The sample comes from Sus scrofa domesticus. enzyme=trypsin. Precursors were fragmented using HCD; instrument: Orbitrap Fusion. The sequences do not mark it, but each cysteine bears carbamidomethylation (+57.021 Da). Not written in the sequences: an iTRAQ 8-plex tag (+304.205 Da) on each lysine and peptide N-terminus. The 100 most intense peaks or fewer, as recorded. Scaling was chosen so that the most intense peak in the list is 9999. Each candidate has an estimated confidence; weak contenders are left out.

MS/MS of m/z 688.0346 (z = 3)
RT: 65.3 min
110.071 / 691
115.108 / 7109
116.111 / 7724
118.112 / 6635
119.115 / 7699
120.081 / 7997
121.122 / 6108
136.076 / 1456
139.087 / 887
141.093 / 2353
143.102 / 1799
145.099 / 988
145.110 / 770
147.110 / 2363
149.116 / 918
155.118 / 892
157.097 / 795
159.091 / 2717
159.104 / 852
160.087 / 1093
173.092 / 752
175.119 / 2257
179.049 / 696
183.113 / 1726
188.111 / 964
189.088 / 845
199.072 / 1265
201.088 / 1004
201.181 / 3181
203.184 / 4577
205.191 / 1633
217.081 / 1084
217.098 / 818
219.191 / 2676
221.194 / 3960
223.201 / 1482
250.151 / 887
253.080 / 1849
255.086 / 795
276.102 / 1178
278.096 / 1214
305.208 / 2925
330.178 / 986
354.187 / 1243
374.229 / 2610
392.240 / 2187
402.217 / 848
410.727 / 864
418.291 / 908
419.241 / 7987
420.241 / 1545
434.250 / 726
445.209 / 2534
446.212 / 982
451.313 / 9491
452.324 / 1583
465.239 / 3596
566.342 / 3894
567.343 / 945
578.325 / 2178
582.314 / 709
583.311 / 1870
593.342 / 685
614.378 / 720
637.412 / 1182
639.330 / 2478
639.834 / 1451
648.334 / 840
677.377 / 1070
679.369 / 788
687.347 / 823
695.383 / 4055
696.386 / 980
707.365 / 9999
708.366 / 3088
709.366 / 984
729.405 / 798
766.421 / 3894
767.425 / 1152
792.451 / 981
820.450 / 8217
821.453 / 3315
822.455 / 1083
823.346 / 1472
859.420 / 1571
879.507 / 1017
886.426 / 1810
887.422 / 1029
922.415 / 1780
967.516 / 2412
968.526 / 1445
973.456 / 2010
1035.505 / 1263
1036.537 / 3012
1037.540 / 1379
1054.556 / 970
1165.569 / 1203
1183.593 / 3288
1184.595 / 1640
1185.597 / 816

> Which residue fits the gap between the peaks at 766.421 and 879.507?
A difference of 113.086 is observed; it matches leucine or isoleucine (L/I), residue mass 113.084.

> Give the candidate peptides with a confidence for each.
1. CLELFSELAEDK - confident, 99%

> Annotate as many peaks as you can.
- tag reporter, 115.108
- tag reporter, 116.111
- tag reporter, 118.112
- tag reporter, 119.115
- tag reporter, 121.122
- y1, 451.313
- b1, 465.239
- y2, 566.342
- y2 isotope, 567.343
- b2, 578.325
- y3-H2O, 677.377
- a3, 679.369
- y3, 695.383
- y3 isotope, 696.386
- b3, 707.365
- b3 isotope, 708.366
- b3 2nd isotope, 709.366
- y4, 766.421
- y4 isotope, 767.425
- a4, 792.451
- b4, 820.450
- b4 isotope, 821.453
- b4 2nd isotope, 822.455
- y5, 879.507
- b5, 967.516
- b5 isotope, 968.526
- b6-H2O, 1036.537
- b6-H2O isotope, 1037.540
- b6, 1054.556
- b7-H2O, 1165.569
- b7, 1183.593
- b7 isotope, 1184.595
- b7 2nd isotope, 1185.597